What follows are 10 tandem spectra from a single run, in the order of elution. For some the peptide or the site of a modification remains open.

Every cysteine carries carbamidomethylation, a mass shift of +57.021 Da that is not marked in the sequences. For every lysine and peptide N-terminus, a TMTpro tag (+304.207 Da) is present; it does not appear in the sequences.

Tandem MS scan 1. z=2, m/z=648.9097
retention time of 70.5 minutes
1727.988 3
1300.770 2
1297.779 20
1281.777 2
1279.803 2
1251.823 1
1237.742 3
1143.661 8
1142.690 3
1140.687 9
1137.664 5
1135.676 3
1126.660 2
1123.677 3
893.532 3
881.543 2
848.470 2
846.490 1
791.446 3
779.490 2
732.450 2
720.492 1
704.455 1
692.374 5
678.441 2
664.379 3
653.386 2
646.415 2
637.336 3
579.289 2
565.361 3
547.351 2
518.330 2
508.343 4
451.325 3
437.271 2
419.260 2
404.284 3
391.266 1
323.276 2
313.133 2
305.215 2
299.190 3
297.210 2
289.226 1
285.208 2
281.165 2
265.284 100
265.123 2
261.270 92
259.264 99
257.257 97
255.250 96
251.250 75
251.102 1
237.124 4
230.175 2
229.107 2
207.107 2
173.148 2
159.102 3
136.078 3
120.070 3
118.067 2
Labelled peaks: 451.325 y1, 779.490 y5, 893.532 y6, 404.284 b1, 518.330 b2, 846.490 b6, 704.455 y4-H2O, 547.351 a3, 305.215 tag ion
Proposed sequence: VNGASLK
How sure: 40%
Close rivals: TVNLGGK [10%]
The evidence is split between these peptides.

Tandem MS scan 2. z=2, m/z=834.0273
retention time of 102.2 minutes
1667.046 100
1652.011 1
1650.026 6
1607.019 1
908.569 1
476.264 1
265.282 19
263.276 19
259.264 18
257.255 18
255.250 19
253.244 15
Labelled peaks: 476.264 y4, 908.569 y5, 1667.046 precursor
Proposed sequence: IIVEKPFGR
How sure: 90%
Chemical formula: C66[13C]14H133N15[15N]4O18 | Theoretical neutral mass: 1666.0427 Da | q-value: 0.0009

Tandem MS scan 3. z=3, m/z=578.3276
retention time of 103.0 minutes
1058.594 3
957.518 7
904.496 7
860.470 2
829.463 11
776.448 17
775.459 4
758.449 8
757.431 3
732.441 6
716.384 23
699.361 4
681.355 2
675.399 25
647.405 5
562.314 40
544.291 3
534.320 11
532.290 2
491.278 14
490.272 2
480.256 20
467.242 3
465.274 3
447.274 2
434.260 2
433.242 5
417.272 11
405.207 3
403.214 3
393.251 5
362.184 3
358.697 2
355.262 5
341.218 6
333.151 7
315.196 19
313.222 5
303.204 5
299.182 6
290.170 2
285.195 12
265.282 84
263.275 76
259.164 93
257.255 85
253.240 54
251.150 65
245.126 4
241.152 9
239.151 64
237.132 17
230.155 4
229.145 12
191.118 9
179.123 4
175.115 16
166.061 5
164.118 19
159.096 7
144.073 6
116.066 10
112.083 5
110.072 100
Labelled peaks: 480.256 y4, 290.170 y5 2+, 716.384 y6, 358.697 y6 2+, 829.463 y7, 957.518 y8, 1058.594 y9, 434.260 b1, 491.278 b2, 562.314 b3, 675.399 b4, 776.448 b5, 904.496 b6, 245.126 y2-NH3, 699.361 y6-NH3, 758.449 b5-H2O, 534.320 a3, 647.405 a4, 110.072 imm(H)
Proposed sequence: EGALTQLHVAFSR
How sure: 99%
Chemical formula: C71[13C]7H126N20[15N]2O22 | Theoretical neutral mass: 1731.9593 Da | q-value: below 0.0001

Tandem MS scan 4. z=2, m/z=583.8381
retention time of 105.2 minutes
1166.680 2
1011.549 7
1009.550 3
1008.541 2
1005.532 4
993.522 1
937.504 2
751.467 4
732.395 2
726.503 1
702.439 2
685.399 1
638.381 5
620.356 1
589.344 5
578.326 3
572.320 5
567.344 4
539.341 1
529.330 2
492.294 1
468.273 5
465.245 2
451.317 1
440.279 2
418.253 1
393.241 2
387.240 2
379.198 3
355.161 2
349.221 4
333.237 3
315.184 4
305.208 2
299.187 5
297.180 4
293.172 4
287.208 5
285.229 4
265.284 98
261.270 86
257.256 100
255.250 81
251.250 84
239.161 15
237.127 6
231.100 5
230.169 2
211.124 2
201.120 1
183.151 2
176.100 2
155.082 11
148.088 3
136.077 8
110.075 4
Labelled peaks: 492.294 y4, 589.344 y5, 702.439 y6, 465.245 b1, 578.326 b2, 732.395 b4, 418.253 y3-NH3, 572.320 y5-NH3, 685.399 y6-NH3
Proposed sequence: CIPGIFR
How sure: 90%
Chemical formula: C47[13C]7H88N12[15N]2O12S | Theoretical neutral mass: 1165.6602 Da | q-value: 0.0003

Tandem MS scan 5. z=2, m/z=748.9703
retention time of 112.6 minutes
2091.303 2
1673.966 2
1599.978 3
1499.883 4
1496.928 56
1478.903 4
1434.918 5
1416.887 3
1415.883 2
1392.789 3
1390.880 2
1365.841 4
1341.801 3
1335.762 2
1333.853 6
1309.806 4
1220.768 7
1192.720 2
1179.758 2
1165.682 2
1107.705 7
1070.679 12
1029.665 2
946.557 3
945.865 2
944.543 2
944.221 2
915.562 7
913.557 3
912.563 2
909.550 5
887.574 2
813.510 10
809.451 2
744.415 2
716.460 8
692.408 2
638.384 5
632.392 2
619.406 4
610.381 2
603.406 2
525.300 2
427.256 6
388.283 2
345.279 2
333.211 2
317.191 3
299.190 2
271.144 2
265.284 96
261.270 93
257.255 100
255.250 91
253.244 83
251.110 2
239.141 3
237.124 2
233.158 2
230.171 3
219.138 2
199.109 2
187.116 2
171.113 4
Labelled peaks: 427.256 y4, 1029.665 y7, 525.300 b2, 638.384 b3, 1070.679 b4, 1365.841 b7, 1496.928 precursor
Proposed sequence: YGLKPPTL
How sure: 90%
Chemical formula: C59[13C]14H119N11[15N]4O17 | Theoretical neutral mass: 1495.9259 Da | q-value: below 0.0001

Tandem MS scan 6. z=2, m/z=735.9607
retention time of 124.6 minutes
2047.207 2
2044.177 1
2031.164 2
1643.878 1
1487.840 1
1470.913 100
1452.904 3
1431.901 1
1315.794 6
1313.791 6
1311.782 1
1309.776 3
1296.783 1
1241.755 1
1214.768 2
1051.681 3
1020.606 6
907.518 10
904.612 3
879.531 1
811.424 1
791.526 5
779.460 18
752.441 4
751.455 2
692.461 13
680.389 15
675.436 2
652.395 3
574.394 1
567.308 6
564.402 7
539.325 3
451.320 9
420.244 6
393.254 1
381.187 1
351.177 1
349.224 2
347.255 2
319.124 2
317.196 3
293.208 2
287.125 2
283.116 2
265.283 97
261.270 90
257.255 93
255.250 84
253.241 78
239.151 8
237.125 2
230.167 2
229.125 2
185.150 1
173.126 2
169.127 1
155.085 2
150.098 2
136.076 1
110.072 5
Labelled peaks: 451.320 y1, 564.402 y2, 692.461 y3, 791.526 y4, 904.612 y5, 1051.681 y6, 420.244 b1, 567.308 b2, 680.389 b3, 779.460 b4, 907.518 b5, 1020.606 b6, 675.436 y3-NH3, 652.395 a3, 1470.913 precursor
Proposed sequence: DFLVQIK
How sure: 90%
Chemical formula: C57[13C]14H117N11[15N]4O17 | Theoretical neutral mass: 1469.9103 Da | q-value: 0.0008

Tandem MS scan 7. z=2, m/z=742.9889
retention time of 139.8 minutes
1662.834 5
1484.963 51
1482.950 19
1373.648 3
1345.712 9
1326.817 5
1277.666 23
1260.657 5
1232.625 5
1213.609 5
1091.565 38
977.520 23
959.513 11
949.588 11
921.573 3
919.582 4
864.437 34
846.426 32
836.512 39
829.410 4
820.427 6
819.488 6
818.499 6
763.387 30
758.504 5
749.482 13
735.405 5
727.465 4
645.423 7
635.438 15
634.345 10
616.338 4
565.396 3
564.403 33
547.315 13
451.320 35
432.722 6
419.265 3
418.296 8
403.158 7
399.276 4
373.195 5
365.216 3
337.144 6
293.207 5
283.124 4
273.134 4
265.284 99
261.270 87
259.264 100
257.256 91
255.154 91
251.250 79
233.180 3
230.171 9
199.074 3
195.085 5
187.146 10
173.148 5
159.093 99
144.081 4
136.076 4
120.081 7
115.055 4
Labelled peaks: 451.320 y1, 564.403 y2, 727.465 y3, 418.296 b1, 645.423 b3, 758.504 b4, 921.573 b5, 1484.963 precursor, 136.076 imm(Y)
Proposed sequence: LLNLYIK
How sure: 90%
Chemical formula: C59[13C]14H123N11[15N]4O16 | Theoretical neutral mass: 1483.9623 Da | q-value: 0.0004
Further peaks fit a co-eluting peptide: NQSETLNWLSNAIK/3 at m/z 742.75, with 547.315 b2, 634.345 b3, 635.438 y3, 749.482 y4, 763.387 b4, 836.512 y5, 864.437 b5, 977.520 b6, 1091.565 b7, 1662.834 b12

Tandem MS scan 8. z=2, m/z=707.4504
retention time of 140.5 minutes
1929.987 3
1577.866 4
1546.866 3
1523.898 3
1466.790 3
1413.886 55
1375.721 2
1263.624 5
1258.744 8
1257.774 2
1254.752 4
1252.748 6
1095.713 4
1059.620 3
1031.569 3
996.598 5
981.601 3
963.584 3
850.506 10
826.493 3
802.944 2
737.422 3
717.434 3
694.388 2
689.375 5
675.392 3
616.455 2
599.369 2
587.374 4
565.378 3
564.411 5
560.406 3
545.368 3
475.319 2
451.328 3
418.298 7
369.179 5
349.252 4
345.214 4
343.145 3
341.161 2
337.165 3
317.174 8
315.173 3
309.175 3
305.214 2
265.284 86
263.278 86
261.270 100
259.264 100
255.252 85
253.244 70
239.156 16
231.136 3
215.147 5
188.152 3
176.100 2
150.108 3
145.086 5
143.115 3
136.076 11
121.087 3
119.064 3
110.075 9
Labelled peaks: 451.328 y1, 564.411 y2, 826.493 y4, 996.598 y6, 418.298 b1, 475.319 b2, 850.506 b5, 963.584 b6, 560.406 a3, 305.214 tag ion
Proposed sequence: LGIFDIK
How sure: 90%
Chemical formula: C55[13C]14H114N10[15N]4O16 | Theoretical neutral mass: 1412.8888 Da | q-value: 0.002

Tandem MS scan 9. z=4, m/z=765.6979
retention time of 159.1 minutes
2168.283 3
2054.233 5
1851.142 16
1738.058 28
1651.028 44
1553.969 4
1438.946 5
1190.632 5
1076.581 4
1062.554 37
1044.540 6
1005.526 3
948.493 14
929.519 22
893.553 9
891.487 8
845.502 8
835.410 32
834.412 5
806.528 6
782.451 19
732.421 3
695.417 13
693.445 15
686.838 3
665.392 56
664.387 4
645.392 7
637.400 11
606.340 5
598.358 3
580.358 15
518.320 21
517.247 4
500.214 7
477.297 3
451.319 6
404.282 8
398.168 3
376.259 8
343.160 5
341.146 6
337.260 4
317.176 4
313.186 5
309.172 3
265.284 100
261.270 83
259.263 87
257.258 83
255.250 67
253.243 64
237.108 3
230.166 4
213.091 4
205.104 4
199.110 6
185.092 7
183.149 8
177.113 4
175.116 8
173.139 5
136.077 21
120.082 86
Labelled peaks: 451.319 y1, 580.358 y2, 693.445 y3, 806.528 y4, 893.553 y5, 1438.946 y7, 1553.969 y8, 1651.028 y9, 1738.058 y10, 1851.142 y11, 404.282 b1, 518.320 b2, 665.392 b3, 891.487 b5, 1005.526 b6, 1062.554 b7, 1044.540 b7-H2O, 637.400 a3, 341.146 int(PEN), 398.168 int(PENG), 645.392 int(PDK), 732.421 int(SPDK), 845.502 int(PDKLS), 120.082 imm(F)
Proposed sequence: VNFPENGFLSPDKLSLLEK
How sure: 99%
Chemical formula: C123[13C]21H230N26[15N]6O39 | Theoretical neutral mass: 3058.7525 Da | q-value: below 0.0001

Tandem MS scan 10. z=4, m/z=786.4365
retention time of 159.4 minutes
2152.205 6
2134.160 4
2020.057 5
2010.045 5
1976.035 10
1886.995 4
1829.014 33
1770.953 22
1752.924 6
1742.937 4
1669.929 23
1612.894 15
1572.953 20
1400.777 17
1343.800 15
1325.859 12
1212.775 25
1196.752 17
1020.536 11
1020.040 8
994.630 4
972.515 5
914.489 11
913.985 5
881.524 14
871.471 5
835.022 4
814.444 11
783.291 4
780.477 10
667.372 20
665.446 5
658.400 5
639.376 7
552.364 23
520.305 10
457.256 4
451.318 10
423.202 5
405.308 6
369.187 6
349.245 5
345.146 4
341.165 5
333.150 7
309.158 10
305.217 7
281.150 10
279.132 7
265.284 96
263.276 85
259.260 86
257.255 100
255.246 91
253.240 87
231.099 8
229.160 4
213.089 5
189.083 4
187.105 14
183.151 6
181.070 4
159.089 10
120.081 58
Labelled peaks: 457.256 y4, 1212.775 y8, 1325.859 y9, 835.022 y12 2+, 520.305 b2, 667.372 b3, 814.444 b4, 871.471 b5, 972.515 b6, 639.376 a3, 120.081 imm(F), 305.217 tag ion
Proposed sequence: TNFFGTQDVCTELLPLIKPQGR
How sure: 90%
Chemical formula: C129[13C]14H230N32[15N]4O40S | Theoretical neutral mass: 3141.7142 Da | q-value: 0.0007
Further peaks fit a co-eluting peptide: KIWCFGPDGTGPNILTDITK/4 at m/z 787.19, with 451.318 y1, 780.477 y4, 881.524 y5, 1612.894 b8, 1770.953 b10

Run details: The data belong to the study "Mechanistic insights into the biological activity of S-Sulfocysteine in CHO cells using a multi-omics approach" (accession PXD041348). Taxon: Cricetulus griseus. Conditions of this sample: run type: fraction series; strain: CHO-K1 GS; material: cells; extract: tryptic peptides, high pH reversed-phase fraction; fraction: fraction 4. The protease here was trypsin. These spectra were measured on timsTOF Pro.